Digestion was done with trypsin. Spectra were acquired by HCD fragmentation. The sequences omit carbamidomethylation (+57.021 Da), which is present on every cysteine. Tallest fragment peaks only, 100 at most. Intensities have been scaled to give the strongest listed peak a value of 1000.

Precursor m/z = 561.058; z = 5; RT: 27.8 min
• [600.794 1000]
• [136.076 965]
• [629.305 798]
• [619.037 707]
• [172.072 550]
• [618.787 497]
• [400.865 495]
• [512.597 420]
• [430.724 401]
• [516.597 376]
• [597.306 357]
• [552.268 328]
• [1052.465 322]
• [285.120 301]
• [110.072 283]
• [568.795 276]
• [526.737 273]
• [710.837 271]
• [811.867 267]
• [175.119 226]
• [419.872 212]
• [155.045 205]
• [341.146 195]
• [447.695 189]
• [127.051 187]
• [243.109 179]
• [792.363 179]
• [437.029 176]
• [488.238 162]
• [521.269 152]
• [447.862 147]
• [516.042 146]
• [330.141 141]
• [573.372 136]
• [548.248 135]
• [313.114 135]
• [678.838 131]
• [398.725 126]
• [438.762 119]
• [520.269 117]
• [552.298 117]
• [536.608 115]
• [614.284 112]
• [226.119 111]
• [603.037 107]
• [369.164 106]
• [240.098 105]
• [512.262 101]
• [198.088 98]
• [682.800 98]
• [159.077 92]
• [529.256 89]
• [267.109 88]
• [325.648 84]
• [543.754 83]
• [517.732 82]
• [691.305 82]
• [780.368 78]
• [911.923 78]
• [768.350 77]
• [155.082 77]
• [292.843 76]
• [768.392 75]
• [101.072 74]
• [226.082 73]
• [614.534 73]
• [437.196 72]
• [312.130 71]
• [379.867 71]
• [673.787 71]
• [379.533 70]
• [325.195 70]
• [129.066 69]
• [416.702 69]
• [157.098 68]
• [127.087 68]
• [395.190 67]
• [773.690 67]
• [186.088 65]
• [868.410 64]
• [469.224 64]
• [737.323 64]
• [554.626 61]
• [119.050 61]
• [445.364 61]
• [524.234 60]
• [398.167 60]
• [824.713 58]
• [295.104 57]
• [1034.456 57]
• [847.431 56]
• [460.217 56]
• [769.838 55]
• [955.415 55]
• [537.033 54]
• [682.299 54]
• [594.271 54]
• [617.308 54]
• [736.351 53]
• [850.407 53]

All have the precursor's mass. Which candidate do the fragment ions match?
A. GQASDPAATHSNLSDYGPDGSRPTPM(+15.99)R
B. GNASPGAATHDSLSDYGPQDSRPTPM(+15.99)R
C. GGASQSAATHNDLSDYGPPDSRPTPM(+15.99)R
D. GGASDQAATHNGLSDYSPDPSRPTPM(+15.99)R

It's B: GNASPGAATHDSLSDYGPQDSRPTPM(+15.99)R. b and y ions with a match: 5 for A, 20 for B, 5 for C and 4 for D.

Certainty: near certain
What each peak is:
- 600.794: y10^2
- 136.076: imm Y
- 629.305: y11^2
- 172.072: b2
- 400.865: y10^3
- 430.724: y7^2
- 597.306: y11-CH4SO^2
- 552.268: y9^2
- 110.072: imm H
- 568.795: y10-CH4SO^2
- 710.837: y12^2
- 811.867: y14^2
- 175.119: y1
- 419.872: y11^3
- 155.045: b2-NH3
- 341.146: internal PQD
- 243.109: b3
- 792.363: y22^3
- 488.238: y8^2
- 330.141: b4
- 313.114: b4-NH3
- 678.838: y12-CH4SO^2
- 398.725: y7-CH4SO^2
- 520.269: y9-CH4SO^2
- 226.119: internal PQ
- 159.077: internal AS
- 543.754: y9-NH3^2
- 691.305: b15^2
- 911.923: y16^2
- 768.350: y13^2
- 155.082: internal PG
- 101.072: imm Q
- 226.082: b3-NH3
- 312.130: b4-H2O
- 129.066: internal GA
- 127.087: internal PG-CO
- 186.088: internal NA
- 868.410: y15^2
- 398.167: internal GPQD
- 824.713: y23^3
- 682.299: b15-H2O^2
- 617.308: y5
- 736.351: y13-CH4SO^2